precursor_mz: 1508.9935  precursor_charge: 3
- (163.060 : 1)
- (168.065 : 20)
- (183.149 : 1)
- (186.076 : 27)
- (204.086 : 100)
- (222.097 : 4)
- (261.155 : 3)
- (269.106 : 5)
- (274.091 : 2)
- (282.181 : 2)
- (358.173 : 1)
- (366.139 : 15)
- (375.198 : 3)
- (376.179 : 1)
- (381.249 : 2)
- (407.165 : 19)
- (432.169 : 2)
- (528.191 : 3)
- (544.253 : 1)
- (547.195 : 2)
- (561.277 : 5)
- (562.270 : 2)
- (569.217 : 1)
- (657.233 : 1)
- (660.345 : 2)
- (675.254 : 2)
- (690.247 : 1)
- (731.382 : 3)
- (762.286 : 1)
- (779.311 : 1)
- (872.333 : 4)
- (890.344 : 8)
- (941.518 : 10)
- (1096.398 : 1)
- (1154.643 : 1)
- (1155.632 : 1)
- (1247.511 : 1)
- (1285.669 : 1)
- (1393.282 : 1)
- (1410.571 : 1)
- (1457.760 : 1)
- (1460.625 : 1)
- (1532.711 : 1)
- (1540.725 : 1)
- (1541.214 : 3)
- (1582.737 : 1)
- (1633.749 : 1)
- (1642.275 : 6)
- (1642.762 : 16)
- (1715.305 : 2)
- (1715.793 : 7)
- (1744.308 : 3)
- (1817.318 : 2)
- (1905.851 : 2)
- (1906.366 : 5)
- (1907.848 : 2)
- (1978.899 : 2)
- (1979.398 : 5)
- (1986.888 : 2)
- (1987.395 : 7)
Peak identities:
y3 +GGK	261.16
y4 +N	375.20
y5 +W	561.28
y6 +V	660.35
y7 +A	731.38
y9 +PI	941.52
y12 +MNV	1285.67
y14 +TA	1457.76
b2 +MH	269.11
b3 +Y	432.17
b4 +D	547.20
b5 +Q	675.25
b6 +S	762.29
b7 +Q	890.34
b10 +PPY	1247.51
b11 +Y	1410.57
y4-NH3	358.17
y5-NH3	544.25
b7-H2O	872.33
oxonium HexNAc-2H2O	168.07
oxonium HexNAc-H2O	186.08
oxonium HexNAc	204.09
oxonium HexHexNAc	366.14
oxonium Hex2HexNAc	528.19
Y0 2+	1540.73
Y4 2+	1905.85
Y5 2+	1986.89
internal-PIA	282.18
internal-VPIA	381.25
Y0 2+ isotope	1541.21
Y4 2+ isotope	1906.37
Y5 2+ isotope	1987.40
Sequence: MHYDQSQPPYYN[Glycan:HexNAc4Hex3Fuc1]VTAMNVPIAVWNGGK
Confidence: 0.90
Molecular formula: C195H294N40O79S2; Calculated monoisotopic mass: 4523.9659 Da; Mass error: -1.6 ppm; Bonds covered: 16 of 26; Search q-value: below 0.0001; Neutral mass: 4523.959 Da; Stretches of unproven order: M1-H2, P8-Y10, N12-V13, T14-A15, M16-V18, P19-I20, G25-K27

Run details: Peptides were produced with trypsin as the protease. Fragment ions were generated by HCD.